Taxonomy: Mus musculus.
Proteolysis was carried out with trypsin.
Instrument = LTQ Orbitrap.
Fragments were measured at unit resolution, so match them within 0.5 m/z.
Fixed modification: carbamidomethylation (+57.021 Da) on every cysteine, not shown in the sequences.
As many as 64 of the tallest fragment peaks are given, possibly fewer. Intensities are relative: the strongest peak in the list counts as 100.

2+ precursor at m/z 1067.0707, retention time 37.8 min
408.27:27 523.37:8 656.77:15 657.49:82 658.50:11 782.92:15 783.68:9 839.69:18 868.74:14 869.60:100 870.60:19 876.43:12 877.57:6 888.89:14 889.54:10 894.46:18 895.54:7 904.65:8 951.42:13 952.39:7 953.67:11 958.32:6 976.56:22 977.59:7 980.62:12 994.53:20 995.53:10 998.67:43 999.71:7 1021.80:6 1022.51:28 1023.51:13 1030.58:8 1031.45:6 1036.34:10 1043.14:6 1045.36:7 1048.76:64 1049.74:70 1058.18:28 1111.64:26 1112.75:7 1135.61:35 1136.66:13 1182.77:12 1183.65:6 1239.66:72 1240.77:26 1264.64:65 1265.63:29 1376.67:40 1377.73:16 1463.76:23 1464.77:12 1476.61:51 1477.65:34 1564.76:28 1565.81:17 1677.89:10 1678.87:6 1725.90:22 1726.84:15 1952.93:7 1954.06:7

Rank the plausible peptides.
LNEVITSHGAIEPDK(+6)DNIR(+6)
Match probability: 99%

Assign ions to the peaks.
y7: 869.60
y5: 657.49
y11: 1239.66
b12: 1264.64
b14: 1476.61
y8: 998.67
y12: 1376.67
b11: 1135.61
b14+i: 1477.65
b12+i: 1265.63
y14: 1564.76
precursor-H2O²⁺: 1058.18
b10: 1022.51
y3: 408.27
y9: 1111.64
y11+i: 1240.77
y13: 1463.76
b16: 1725.90
a10: 994.53
y7+i: 870.60
b8: 894.46
y15²⁺: 839.69
y14+i: 1565.81
y12+i: 1377.73
y14²⁺: 782.92
b16+i: 1726.84
y16²⁺: 888.89
b11+i: 1136.66
b10+i: 1023.51
b9: 951.42
y10: 1182.77
b8-H2O: 876.43
y13+i: 1464.77
y17²⁺: 953.67
y5+i: 658.50
y15: 1677.89
y4: 523.37
y8+i: 999.71
b8+i: 895.54
b9+i: 952.39
y9+i: 1112.75
b18+i: 1954.06
b18: 1952.93
y10+i: 1183.65
y15+i: 1678.87

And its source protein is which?
Glycylpeptide N-tetradecanoyltransferase 2 (Nmt2, O70311), residues 161 to 179.

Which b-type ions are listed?
b8, b9, b10, b11, b12, b14, b16 and b18.